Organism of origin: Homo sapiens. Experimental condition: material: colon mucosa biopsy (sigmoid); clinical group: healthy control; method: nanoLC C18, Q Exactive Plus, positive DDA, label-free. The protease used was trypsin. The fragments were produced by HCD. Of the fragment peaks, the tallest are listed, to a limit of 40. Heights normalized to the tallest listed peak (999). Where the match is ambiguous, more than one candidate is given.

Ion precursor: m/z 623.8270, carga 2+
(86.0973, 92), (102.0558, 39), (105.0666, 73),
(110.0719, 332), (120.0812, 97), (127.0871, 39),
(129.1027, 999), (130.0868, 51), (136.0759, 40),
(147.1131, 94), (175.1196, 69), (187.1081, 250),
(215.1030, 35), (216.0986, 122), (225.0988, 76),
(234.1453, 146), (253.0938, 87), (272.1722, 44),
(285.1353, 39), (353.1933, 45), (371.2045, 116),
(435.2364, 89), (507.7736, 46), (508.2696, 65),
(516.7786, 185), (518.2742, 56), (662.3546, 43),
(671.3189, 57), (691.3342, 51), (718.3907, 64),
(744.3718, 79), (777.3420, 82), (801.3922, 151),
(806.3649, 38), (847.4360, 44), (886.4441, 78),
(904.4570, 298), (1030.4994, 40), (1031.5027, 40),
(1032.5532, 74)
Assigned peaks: immonium L/I at 86.0973; immonium E at 102.0558; immonium H at 110.0719; immonium F at 120.0812; y1-18 at 129.1027; y1-17 at 130.0868; y1 at 147.1131; a2 at 187.1081; b2 at 215.1030; int(HS) at 225.0988; y2 at 234.1453; int(FH) at 285.1353; y3-18 at 353.1933; y3 at 371.2045; y9-18^2+ at 507.7736; y9-17^2+ at 508.2696; y9^2+ at 516.7786; y4 at 518.2742; y6 at 718.3907; y7 at 847.4360; y8-18 at 886.4441; y8 at 904.4570; y9 at 1032.5532
Ranked matches: {"DVKGESLFHSK": "secure"}
Chemical formula: C55H87N15O18; Precursor mass error: +3.3 ppm; Share of listed intensity explained: 74%; Cleavages seen: 8 of 10; Protein: Epithelial cell adhesion molecule (EPCAM, P16422); Protein positions: 219-229; Neutral mass: 1245.639 Da